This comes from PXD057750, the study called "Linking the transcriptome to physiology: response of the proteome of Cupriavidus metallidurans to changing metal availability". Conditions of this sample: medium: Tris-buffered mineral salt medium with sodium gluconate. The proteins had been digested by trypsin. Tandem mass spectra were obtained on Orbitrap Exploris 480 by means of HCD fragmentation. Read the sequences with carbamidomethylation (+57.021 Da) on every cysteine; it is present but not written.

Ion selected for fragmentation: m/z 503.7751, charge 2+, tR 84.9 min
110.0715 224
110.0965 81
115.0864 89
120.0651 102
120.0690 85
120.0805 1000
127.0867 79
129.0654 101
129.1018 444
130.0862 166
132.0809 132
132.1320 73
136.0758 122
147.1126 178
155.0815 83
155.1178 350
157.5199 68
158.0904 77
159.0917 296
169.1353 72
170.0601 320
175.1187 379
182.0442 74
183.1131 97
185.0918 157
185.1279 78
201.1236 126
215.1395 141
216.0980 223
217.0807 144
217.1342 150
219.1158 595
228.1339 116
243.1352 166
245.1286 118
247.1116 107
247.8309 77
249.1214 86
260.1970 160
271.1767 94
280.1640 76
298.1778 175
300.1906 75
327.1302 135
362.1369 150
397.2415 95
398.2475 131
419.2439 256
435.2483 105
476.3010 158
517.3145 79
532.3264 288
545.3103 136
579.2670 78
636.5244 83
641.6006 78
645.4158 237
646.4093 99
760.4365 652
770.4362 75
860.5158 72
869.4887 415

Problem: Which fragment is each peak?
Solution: 175.1187 y1 +R; 419.2439 y3 +MI; 532.3264 y4 +I; 645.4158 y5 +I; 760.4365 y6 +D; 247.1116 b2 +M[Oxidation]V; 362.1369 b3 +D; 158.0904 y1-NH3; 271.1767 y2-NH3; 183.1131 b2-CH4SO; 219.1158 a2

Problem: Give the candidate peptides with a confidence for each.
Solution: M[Oxidation]VDIIMIR
Match probability: 99%